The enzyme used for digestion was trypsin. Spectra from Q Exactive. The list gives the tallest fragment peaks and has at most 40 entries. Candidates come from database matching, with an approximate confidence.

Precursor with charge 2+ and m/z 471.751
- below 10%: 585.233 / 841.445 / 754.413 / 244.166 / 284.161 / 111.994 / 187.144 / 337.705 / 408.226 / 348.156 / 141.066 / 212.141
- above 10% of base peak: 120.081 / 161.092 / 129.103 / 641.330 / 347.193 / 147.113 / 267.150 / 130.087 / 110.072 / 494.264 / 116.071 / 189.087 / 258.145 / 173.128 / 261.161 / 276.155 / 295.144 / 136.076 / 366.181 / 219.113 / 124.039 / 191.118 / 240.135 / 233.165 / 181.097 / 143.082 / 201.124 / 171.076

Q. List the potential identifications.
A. TSIFFAEK
Assignment confidence: 0.99

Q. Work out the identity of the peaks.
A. 147.113 -> y1 | 276.155 -> y2 | 347.193 -> y3 | 494.264 -> y4 | 641.330 -> y5 | 754.413 -> y6 | 841.445 -> y7 | 189.087 -> b2 | 129.103 -> y1-H2O | 130.087 -> y1-NH3 | 258.145 -> y2-H2O | 171.076 -> b2-H2O | 284.161 -> b3-H2O | 161.092 -> a2 | 173.128 -> internal-SI-CO | 191.118 -> internal-FA-CO | 201.124 -> internal-SI | 219.113 -> internal-FA | 233.165 -> internal-IF-CO | 261.161 -> internal-IF | 267.150 -> internal-FF-CO | 295.144 -> internal-FF | 348.156 -> internal-FAE | 366.181 -> internal-FFA | 408.226 -> internal-IFF | 120.081 -> imm F

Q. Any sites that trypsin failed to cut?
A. No missed cleavages.